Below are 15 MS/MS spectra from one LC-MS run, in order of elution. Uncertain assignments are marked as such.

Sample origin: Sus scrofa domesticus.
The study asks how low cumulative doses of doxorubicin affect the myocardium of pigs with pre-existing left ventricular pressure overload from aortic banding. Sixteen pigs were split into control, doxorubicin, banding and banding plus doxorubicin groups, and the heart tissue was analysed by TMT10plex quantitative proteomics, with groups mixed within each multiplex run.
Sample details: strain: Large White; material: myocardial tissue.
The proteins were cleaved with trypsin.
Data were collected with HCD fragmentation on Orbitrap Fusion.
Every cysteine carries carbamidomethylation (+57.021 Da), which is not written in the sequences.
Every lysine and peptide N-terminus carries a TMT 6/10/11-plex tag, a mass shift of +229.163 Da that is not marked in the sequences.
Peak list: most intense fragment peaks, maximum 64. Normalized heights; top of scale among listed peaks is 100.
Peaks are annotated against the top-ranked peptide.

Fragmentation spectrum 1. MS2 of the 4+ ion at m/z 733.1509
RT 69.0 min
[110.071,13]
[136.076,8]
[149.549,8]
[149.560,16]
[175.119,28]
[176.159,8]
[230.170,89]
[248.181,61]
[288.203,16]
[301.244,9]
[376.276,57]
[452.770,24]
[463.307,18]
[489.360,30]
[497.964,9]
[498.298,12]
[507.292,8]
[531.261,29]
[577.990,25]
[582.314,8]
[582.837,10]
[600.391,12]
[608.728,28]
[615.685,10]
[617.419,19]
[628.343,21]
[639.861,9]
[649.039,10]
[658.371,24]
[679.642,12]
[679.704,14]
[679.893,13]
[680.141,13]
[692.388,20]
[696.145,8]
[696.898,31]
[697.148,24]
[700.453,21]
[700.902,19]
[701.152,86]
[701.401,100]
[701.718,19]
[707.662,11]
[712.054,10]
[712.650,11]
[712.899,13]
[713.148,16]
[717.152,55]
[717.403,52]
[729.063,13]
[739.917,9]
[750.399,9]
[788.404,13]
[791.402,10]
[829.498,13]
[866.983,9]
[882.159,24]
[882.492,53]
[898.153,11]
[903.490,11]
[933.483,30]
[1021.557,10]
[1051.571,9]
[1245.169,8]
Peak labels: y1 +K = 376.276, y2 +L = 489.360, y3 +Q = 617.419, y6 +QEM[+15.9949] = 1021.557, b4 2+ = 452.770, b7 3+ +EEK = 507.292, b11 3+ = 679.704, y3-NH3 = 600.391, y4-CH4SO = 700.453, y5-CH4SO = 829.498, precursor-CH4SO 4+ = 717.152, cleaved tag = 230.170, precursor-CH4SO 4+ isotope = 717.403
Matches:
#1 AMKDEEKM[+15.9949]EIQEM[+15.9949]QLK (45%)
#2 AMKDEEKM[+15.9949]ELQEM[+15.9949]QLK (45%)
#3 other (10%)
I/L variants: identical fragment masses.

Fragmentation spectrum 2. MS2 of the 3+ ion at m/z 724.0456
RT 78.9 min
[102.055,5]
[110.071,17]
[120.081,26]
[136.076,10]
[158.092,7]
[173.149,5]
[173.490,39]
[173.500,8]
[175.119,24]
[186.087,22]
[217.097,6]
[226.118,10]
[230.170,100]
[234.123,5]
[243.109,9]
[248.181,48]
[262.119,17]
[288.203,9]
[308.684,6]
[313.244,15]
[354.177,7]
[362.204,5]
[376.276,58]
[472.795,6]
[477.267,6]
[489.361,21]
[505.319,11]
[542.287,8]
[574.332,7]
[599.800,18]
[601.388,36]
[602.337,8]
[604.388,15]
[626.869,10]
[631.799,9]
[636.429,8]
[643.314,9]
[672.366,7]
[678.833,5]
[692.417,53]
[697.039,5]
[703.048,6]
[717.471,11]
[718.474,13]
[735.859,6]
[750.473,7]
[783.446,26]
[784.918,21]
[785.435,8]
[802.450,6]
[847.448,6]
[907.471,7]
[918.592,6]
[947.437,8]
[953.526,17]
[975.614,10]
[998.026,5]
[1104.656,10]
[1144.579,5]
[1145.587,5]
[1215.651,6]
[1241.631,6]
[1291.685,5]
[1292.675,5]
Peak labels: y1 +K = 376.276, y2 +I = 489.361, y3 +F = 636.429, y4 +N = 750.473, b8 2+ = 631.799, E immonium = 102.055, F immonium = 120.081, cleaved tag = 230.170
Matches:
#1 REEM[+15.9949]NLEDSANFIK (90%)

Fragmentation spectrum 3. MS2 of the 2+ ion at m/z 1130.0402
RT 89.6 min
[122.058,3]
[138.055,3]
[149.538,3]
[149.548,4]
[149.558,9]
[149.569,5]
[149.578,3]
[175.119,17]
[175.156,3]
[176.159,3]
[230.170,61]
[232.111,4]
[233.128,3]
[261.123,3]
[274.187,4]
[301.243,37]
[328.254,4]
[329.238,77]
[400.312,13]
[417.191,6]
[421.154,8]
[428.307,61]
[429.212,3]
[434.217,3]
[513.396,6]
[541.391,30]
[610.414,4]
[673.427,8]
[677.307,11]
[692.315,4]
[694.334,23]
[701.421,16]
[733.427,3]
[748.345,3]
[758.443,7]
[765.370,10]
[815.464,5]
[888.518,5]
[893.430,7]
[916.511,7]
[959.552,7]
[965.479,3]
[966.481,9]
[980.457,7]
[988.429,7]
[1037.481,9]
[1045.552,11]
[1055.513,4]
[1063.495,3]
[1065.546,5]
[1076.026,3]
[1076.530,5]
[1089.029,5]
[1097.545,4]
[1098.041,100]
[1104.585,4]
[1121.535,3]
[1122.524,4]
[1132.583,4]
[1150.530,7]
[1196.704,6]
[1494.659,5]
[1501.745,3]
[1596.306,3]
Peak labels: y1 +R = 175.119, y2 +V = 274.187, y3 +C = 434.217, y5 +PY = 694.334, y6 +A = 765.370, y7 +Q = 893.430, y8 +S = 980.457, b1 +V = 329.238, b2 +V = 428.307, b3 +L = 541.391, b4 +C = 701.421, b5 +G = 758.443, b6 +G = 815.464, b7 +T = 916.511, b8 +E = 1045.552, b9 +S = 1132.583, y3-NH3 = 417.191, y5-NH3 = 677.307, y6-NH3 = 748.345, y9-CH4SO = 1063.495, y10-CH4SO = 1150.530, y14-CH4SO = 1494.659, b13-CH4SO = 1501.745, a1 = 301.243, a2 = 400.312, a3 = 513.396, a4 = 673.427, a7 = 888.518, a9 = 1104.585, precursor-CH4SO 2+ = 1098.041, precursor-NH3 2+ = 1121.535, internal PY-CO = 233.128, internal PY = 261.123, internal PYC = 421.154, cleaved tag = 230.170
Matches:
#1 VVLCGGTESM[+15.9949]SQAPYCVR (99%)

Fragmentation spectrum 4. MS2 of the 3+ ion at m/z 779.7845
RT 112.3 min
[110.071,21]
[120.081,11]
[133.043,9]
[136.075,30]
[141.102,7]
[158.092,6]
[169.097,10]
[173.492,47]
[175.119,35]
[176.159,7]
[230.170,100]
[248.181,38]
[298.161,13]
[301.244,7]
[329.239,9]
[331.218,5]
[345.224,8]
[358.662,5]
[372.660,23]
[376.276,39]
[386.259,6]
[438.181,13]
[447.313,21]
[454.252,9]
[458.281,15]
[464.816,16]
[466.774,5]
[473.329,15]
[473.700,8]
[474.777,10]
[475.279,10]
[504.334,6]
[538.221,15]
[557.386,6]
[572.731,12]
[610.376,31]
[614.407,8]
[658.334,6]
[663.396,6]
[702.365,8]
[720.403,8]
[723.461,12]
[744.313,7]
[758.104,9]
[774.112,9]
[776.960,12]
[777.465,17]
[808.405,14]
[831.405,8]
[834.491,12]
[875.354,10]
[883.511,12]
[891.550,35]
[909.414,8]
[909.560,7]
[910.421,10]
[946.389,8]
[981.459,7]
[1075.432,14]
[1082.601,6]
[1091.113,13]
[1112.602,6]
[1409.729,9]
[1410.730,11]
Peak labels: y1 +R = 175.119, y12 = 1409.729, b1 +V = 329.239, b2 +E = 458.281, b4 2+ +LK = 464.816, b8 2+ = 663.396, b10 2+ +LN = 776.960, b12 2+ +VN = 883.511, y1-NH3 = 158.092, b5-H2O 2+ = 504.334, a1 = 301.244, precursor-NH3 3+ = 774.112, H immonium = 110.071, F immonium = 120.081, cleaved tag = 230.170, b10 2+ isotope = 777.465, y12 isotope = 1410.730
Matches:
#1 VELKPGENLNVNFHLR (90%)
Looks chimeric with: TLLGYGYNLEAPDQDHAAR (3+), giving y4 = 454.252, b3 = 557.386, b4 = 614.407, b6 = 834.491, y8 = 909.414

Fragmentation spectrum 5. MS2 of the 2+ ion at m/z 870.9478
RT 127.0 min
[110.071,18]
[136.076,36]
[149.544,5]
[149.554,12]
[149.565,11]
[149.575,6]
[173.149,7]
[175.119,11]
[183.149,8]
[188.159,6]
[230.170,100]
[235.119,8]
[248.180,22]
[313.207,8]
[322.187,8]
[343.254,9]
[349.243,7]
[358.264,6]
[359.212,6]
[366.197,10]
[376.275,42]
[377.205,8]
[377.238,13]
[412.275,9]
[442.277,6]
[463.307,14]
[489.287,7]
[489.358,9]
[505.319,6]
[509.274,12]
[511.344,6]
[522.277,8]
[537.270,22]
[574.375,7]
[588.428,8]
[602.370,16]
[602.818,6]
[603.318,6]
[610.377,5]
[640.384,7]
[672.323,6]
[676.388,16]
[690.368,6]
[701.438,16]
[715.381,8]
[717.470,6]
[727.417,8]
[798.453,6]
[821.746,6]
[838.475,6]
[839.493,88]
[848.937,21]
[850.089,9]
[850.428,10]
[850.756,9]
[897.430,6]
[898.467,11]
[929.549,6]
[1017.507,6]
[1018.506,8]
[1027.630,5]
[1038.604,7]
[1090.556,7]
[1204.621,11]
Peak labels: y1 +K = 376.275, y2 +E = 505.319, y5 +CTM = 897.430, y8 +PPL = 1204.621, y8 2+ = 602.818, b1 +F = 377.238, b2 +C = 537.270, y1-H2O = 358.264, y7-NH3 = 1090.556, a1 = 349.243, a2 = 509.274, cleaved tag = 230.170, y8 2+ isotope = 603.318
Matches:
#1 FCPPLCTMEK (99%)

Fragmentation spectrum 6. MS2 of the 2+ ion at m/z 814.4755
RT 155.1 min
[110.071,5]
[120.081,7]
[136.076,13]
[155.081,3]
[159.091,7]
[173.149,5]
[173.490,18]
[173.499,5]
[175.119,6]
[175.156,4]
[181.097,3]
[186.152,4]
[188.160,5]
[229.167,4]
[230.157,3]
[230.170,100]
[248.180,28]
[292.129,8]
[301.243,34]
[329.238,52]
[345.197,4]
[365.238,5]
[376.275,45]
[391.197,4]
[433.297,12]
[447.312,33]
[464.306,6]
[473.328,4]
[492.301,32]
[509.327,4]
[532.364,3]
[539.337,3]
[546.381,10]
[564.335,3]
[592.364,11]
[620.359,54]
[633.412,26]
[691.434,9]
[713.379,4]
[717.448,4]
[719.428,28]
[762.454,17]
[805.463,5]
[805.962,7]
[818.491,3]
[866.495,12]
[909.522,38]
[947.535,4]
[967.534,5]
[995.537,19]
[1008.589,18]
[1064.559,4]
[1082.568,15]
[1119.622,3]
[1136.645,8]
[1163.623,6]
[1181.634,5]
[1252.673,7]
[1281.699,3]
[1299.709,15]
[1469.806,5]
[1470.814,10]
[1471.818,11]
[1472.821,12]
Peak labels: y1 +K = 376.275, y2 +A = 447.312, y3 +V = 546.381, y4 +S = 633.412, y5 +E = 762.454, y6 +F = 909.522, y7 +V = 1008.589, y8 +Q = 1136.645, y9 +Y = 1299.709, b1 +V = 329.238, b2 +Y = 492.301, b3 +Q = 620.359, b4 +V = 719.428, b5 +F = 866.495, b6 +E = 995.537, b7 +S = 1082.568, b8 +V = 1181.634, b9 +A = 1252.673, y8-NH3 = 1119.622, y9-H2O = 1281.699, b7-H2O = 1064.559, b8-H2O = 1163.623, a1 = 301.243, a2 = 464.306, a3 = 592.364, a4 = 691.434, precursor-H2O 2+ = 805.463, precursor-NH3 2+ = 805.962, internal YQ = 292.129, internal YQV = 391.197, F immonium = 120.081, Y immonium = 136.076, cleaved tag = 230.170
Matches:
#1 VYQVFESVAK (99%)

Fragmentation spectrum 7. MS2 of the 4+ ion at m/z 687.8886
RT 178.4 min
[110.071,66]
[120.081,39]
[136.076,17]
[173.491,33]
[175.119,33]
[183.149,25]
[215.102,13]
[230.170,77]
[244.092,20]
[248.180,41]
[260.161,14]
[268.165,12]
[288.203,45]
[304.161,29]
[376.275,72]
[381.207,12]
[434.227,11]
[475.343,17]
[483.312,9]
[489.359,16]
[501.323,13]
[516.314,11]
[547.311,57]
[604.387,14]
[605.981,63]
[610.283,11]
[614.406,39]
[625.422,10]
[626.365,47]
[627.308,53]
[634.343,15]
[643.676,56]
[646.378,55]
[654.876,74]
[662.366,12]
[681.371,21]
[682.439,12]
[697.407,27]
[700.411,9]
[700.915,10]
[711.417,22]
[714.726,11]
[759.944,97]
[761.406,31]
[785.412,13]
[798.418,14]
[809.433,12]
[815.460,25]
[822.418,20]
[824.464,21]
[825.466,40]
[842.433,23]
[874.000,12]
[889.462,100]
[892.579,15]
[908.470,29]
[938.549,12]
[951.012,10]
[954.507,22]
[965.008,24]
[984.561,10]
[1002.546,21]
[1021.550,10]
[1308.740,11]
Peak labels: y1 +R = 175.119, y2 +E = 304.161, y5 +PPE = 627.308, y6 +K = 984.561, y9 2+ +PGL = 626.365, y10 +G = 1308.740, y10 2+ = 654.876, y11 2+ +L = 711.417, y12 2+ +P = 759.944, y13 2+ +E = 824.464, y14 2+ +V = 874.000, b2 +M[+15.9949]G = 434.227, b3 +L = 547.311, b4 +V = 646.378, b5 +D = 761.406, b6 +Q = 889.462, b7 +L = 1002.546, y5-NH3 = 610.283, y13-H2O 2+ = 815.460, b3-CH4SO = 483.312, b5-CH4SO = 697.407, b6-CH4SO = 825.466, b7-CH4SO = 938.549, internal PLG = 268.165, internal PGLK = 625.422, cleaved tag = 230.170
Matches:
#1 M[+15.9949]GLVDQLVEPLGPGLKPPEER (99%)

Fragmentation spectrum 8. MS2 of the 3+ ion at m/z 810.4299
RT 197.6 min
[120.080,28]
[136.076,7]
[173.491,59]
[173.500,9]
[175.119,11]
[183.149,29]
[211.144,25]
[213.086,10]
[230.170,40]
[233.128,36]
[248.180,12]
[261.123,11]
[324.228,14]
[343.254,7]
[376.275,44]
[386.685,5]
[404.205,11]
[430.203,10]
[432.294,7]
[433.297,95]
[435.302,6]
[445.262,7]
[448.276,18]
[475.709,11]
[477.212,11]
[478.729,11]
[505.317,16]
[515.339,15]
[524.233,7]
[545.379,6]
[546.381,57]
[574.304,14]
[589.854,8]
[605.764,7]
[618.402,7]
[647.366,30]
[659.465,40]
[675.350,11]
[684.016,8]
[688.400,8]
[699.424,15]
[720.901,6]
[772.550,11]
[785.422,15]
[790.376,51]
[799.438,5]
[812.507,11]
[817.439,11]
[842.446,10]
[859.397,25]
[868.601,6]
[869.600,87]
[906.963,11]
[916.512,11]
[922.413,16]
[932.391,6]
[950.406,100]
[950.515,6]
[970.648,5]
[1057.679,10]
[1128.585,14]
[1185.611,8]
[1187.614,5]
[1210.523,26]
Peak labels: y1 +R = 175.119, y6 = 688.400, y7 +E = 817.439, y8 +V = 916.512, y10 +PD = 1128.585, y11 +G = 1185.611, b1 +I = 343.254, b3 +TA = 515.339, b5 +PS = 699.424, b6 +L = 812.507, y7-H2O = 799.438, cleaved tag = 230.170
Matches:
#1 ITAPSLTEAMGPDVEVTAIER (90%)

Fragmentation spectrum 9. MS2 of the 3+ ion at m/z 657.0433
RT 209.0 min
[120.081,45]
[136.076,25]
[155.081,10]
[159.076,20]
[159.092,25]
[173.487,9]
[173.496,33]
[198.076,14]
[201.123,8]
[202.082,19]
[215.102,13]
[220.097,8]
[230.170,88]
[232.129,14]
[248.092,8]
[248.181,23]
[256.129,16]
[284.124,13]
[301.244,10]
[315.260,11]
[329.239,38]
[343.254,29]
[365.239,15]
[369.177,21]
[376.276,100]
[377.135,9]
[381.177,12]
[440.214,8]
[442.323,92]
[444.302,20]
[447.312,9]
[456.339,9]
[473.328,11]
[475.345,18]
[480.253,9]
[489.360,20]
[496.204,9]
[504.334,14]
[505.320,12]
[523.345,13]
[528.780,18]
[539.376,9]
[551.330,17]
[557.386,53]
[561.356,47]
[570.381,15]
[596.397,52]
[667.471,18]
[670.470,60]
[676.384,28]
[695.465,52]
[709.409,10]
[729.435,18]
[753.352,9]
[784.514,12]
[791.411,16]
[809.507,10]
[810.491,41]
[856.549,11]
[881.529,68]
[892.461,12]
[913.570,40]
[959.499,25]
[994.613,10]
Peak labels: y1 +K = 376.276, y2 +A = 447.312, y3 +G = 504.334, y4 +G = 561.356, y5 +D = 676.384, y6 +D = 791.411, y8 +PA = 959.499, y8 2+ = 480.253, y9 2+ +P = 528.780, b1 +I = 343.254, b2 +T = 444.302, b3 +L = 557.386, b4 +L = 670.470, b5 +W = 856.549, b6 +G = 913.570, b3-H2O = 539.376, a1 = 315.260, internal PAD = 284.124, internal PPAD = 381.177, internal PPADD = 496.204, W immonium = 159.092, cleaved tag = 230.170
Matches:
#1 ITLLWGPPADDGGAK (99%)
Looks chimeric with: VLPGVDALSNV (2+), giving y2 = 232.129, b2 = 442.323, b4 = 596.397, b5 = 695.465, b6 = 810.491, b7 = 881.529, b8 = 994.613

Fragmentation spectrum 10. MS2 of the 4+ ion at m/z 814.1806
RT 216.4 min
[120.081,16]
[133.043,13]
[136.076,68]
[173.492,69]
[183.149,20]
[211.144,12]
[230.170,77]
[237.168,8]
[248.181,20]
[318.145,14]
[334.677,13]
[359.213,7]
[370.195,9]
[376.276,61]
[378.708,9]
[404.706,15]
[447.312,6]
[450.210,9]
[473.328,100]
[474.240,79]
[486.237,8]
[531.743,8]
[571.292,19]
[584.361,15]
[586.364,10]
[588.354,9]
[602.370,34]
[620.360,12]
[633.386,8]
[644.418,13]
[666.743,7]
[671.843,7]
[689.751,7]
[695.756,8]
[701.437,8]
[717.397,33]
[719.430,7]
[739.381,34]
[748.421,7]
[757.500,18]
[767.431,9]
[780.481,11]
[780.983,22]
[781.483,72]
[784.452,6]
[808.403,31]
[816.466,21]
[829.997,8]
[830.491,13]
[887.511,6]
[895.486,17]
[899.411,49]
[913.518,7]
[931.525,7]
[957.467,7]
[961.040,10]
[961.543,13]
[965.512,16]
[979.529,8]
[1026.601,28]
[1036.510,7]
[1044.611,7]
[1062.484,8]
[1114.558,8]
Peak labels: y1 +K = 376.276, y2 +P = 473.328, y2 2+ = 237.168, y3 +E = 602.370, y4 +D = 717.397, y5 +V = 816.466, y7 +PL = 1026.601, y10 2+ +KFQ = 829.997, y11 2+ +D = 887.511, y12 2+ +F = 961.040, b1 +E = 359.213, b2 +D = 474.240, b3 +P = 571.292, b5 +PA = 739.381, b6 +C = 899.411, b7 +Y = 1062.484, b15 2+ = 1114.558, y3-H2O = 584.361, internal PL-CO = 183.149, internal PL = 211.144, internal FDK = 620.360, internal VFDK = 719.430, internal DKFQ = 748.421, internal FDKF = 767.431, F immonium = 120.081, C(cam) immonium = 133.043, Y immonium = 136.076, cleaved tag = 230.170, y10 2+ isotope = 830.491, y12 2+ isotope = 961.543
Matches:
#1 EDPPACYATVFDKFQPLVDEPK (99%)

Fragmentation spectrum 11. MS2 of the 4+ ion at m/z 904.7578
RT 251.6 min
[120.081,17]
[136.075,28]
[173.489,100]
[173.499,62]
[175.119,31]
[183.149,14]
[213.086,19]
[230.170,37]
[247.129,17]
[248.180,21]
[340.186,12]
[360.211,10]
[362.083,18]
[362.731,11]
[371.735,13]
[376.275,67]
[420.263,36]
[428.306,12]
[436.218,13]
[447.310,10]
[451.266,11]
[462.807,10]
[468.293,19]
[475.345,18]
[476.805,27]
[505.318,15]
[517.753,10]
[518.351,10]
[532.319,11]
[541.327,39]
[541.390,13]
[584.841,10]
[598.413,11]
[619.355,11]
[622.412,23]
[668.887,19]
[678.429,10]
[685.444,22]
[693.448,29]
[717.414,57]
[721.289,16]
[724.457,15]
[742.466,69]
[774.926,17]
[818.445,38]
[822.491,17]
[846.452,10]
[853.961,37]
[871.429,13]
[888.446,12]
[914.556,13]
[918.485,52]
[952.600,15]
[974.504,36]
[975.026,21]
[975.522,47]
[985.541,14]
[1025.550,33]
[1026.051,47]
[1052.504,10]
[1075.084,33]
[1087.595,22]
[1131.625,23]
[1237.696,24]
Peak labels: y1 +R = 175.119, y4 +PPV = 468.293, y6 +PI = 678.429, y14 2+ = 717.414, y15 2+ +D = 774.926, y16 2+ +S = 818.445, y17 2+ +A = 853.961, y18 2+ +E = 918.485, y19 2+ +I = 975.026, y20 2+ +T = 1025.550, y21 2+ +V = 1075.084, y22 2+ +L = 1131.625, b2 +VV = 428.306, b3 +L = 541.390, b4 +G = 598.413, b5 +S = 685.444, b6 +G = 742.466, b8 +PL = 952.600, y4-NH3 = 451.266, y8-NH3 = 914.556, b6-H2O = 724.457, b11-H2O = 1237.696, internal PLE = 340.186, cleaved tag = 230.170, y19 2+ isotope = 975.522, y20 2+ isotope = 1026.051
Matches:
#1 VVLGSGPLESSVLVTIEASDSGTGSIPRPIPPVR (99%)

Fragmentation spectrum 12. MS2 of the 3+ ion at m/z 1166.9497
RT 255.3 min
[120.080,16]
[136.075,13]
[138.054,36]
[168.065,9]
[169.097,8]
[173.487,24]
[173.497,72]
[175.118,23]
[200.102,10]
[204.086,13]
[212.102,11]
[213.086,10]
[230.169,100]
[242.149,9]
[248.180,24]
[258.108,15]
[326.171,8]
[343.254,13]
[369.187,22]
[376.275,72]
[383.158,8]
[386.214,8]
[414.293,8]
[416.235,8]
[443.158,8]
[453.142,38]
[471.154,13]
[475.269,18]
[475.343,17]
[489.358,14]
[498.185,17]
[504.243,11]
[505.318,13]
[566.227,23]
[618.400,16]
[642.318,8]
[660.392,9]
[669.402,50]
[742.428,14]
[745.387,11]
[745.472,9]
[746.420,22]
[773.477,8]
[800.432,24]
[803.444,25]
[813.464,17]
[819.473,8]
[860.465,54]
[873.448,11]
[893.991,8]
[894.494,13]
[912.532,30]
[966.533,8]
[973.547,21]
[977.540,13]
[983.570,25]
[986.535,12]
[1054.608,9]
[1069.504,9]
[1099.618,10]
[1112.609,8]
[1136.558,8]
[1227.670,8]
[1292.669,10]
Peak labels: y1 +K = 376.275, y2 +E = 505.318, y5 +PGS = 746.420, y6 +G = 803.444, y7 +G = 860.465, y8 +L = 973.547, b1 +L = 343.254, b2 +A = 414.293, b6 = 742.428, b7 +A = 813.464, b8 +V = 912.532, b9 +A = 983.570, b10 +A = 1054.608, internal GAA = 200.102, internal GGP = 212.102, internal AAV = 242.149, internal AEG = 258.108, cleaved tag = 230.169
Matches:
#1 LAAEGAAVAACDLDGAAAQETVQLLGGPGSEK (90%)

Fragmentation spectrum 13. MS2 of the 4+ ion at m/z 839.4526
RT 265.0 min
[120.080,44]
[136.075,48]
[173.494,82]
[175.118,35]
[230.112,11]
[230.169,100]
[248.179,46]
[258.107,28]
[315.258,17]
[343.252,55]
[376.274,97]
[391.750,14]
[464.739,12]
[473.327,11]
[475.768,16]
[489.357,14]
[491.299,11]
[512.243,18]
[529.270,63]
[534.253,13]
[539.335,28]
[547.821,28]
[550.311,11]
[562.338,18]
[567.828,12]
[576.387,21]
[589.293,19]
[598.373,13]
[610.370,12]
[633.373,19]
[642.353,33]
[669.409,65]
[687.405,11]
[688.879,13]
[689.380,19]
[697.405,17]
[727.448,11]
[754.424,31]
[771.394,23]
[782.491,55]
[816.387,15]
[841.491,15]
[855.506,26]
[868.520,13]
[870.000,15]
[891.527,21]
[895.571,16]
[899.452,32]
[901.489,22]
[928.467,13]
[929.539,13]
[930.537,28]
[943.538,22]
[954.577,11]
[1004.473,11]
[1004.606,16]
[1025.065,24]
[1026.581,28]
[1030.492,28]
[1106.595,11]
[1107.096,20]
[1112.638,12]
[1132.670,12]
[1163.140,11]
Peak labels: y1 +R = 175.118, y4 +PQE = 529.270, y5 +L = 642.353, y6 +E = 771.394, y7 +Q = 899.452, y8 +M = 1030.492, b1 +L = 343.252, b4 +PAS = 598.373, b5 +A = 669.409, b6 +L = 782.491, b7 +L = 895.571, b12 2+ = 841.491, b13 2+ +G = 870.000, b14 2+ +F = 943.538, b15 2+ +Y = 1025.065, b16 2+ +Y = 1106.595, b17 2+ +L = 1163.140, y4-NH3 = 512.243, a1 = 315.258, internal ASA = 230.112, F immonium = 120.080, Y immonium = 136.075, cleaved tag = 230.169, b16 2+ isotope = 1107.096
Matches:
#1 LPASALLGEENKGFYYLMQELPQER (99%)

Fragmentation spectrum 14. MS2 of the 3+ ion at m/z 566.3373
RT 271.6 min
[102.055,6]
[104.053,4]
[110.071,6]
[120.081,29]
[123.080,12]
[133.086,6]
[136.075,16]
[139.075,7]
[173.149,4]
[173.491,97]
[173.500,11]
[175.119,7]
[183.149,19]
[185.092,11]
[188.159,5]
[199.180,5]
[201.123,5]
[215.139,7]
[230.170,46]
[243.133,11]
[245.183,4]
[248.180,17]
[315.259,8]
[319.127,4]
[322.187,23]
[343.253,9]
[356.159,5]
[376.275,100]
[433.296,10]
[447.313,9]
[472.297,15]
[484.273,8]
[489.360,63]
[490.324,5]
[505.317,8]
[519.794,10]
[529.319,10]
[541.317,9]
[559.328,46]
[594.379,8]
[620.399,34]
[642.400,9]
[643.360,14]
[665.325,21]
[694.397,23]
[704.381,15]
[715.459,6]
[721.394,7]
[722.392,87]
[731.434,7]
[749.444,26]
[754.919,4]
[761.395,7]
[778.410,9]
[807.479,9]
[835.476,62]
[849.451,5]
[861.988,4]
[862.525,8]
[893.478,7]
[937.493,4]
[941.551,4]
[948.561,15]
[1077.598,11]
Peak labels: y1 +K = 376.275, y2 +L = 489.360, y2 2+ = 245.183, y3 +M = 620.399, y4 +E = 749.444, y5 +I = 862.525, b1 +I = 343.253, b2 +E = 472.297, b3 +S = 559.328, b4 +Y = 722.392, b5 +I = 835.476, b6 +I = 948.561, b7 +E = 1077.598, y4-H2O = 731.434, b3-H2O = 541.317, b4-H2O = 704.381, a1 = 315.259, a4 = 694.397, a5 = 807.479, internal IE-CO = 215.139, internal IE = 243.133, E immonium = 102.055, M immonium = 104.053, Y immonium = 136.075, cleaved tag = 230.170
Matches:
#1 IESYIIEMLK (99%)

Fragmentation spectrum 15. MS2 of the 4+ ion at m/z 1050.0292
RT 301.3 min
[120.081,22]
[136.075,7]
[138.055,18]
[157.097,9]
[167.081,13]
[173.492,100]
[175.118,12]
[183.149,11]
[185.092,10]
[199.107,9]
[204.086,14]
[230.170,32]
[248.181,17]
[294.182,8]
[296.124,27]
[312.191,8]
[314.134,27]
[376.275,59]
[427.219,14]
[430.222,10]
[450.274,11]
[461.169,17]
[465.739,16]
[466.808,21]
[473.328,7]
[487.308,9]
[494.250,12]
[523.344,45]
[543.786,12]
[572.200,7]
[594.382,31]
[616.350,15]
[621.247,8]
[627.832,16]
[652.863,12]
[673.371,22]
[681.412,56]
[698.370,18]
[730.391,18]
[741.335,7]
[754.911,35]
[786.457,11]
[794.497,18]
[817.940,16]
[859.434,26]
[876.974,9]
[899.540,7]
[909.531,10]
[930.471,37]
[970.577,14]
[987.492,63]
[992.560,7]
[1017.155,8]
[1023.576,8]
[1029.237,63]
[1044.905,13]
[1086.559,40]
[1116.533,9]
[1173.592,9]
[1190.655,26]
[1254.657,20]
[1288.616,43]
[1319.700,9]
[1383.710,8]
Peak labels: y1 +K = 376.275, y2 +F = 523.344, y3 +A = 594.382, y4 +S = 681.412, y5 +L = 794.497, y6 +D = 909.531, y9 +PTM[+15.9949] = 1254.657, y9 2+ = 627.832, y10 +E = 1383.710, b3 +VSA = 487.308, b4 +E = 616.350, b5 +N = 730.391, b6 +E = 859.434, b7 +A = 930.471, b8 +G = 987.492, b9 +V = 1086.559, b10 +S = 1173.592, b11 +D = 1288.616, y7-CH4SO = 992.560, y9-CH4SO = 1190.655, y10-CH4SO = 1319.700, internal GV = 157.097, internal PS-H2O = 167.081, internal PS = 185.092, internal PT = 199.107, internal PLT-H2O = 294.182, internal PSE-H2O = 296.124, internal PLT = 312.191, internal PSE = 314.134, internal PSEI = 427.219, internal PTM[+15.9949]D = 461.169, F immonium = 120.081, cleaved tag = 230.170
Matches:
#1 VSAENEAGVSDPSEILGPLTADDAFVEPTM[+15.9949]DLSAFK (90%)
Looks chimeric with: SLQDIIAILGM[+15.9949]DELSEEDKLTVSR (3+), giving y1 = 175.118, b4 = 673.371, b5 = 786.457, b6 = 899.540, b7 = 970.577